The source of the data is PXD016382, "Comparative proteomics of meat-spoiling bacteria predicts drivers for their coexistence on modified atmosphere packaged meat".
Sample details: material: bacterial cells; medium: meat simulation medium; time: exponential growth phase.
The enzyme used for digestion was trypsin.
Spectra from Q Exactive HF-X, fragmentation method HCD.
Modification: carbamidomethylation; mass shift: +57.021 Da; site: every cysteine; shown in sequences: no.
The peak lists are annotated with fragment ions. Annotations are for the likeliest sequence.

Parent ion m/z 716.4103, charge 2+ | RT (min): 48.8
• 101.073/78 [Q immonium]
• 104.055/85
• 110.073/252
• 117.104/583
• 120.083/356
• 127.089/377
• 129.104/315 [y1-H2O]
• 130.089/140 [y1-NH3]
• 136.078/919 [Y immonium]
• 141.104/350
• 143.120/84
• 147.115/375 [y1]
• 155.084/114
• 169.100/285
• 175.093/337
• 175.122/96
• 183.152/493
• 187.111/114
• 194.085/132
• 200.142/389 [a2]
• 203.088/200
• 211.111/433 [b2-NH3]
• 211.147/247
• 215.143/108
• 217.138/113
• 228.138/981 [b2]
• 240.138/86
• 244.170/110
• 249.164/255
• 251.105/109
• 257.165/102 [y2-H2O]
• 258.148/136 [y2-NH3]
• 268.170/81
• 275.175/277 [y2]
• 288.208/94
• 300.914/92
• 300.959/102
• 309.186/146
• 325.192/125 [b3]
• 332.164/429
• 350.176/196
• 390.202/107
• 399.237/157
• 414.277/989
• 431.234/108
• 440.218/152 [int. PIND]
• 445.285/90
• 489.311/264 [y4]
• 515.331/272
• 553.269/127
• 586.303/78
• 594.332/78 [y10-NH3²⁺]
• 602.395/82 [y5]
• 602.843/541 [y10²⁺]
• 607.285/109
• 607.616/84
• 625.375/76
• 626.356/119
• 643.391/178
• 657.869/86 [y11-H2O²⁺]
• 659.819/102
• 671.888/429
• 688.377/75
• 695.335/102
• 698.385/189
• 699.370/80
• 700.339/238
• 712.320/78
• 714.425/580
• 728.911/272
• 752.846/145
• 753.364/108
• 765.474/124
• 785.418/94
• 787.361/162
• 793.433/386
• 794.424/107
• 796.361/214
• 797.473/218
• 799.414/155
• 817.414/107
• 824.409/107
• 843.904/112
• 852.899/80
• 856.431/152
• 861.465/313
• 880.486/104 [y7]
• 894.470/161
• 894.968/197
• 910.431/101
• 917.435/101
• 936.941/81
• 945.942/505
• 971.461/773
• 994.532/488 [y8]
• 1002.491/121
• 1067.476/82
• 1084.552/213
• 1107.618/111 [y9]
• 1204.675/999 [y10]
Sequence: VQPINDYITLQK, very high, 99%
Modifications: none; Monoisotopic mass: 1430.7769 Da; Error: +20.3 ppm; Share of listed intensity explained: 32%; Bond coverage: 8 of 11; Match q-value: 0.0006
Looks chimeric with: VSYINGVFYDQK, charge 2, m/z 716.87; its peaks: 187.11 (b2), 350.18 (b3), 390.20 (y3), 553.27 (y4), 700.34 (y5), 799.41 (y6), 856.43 (y7)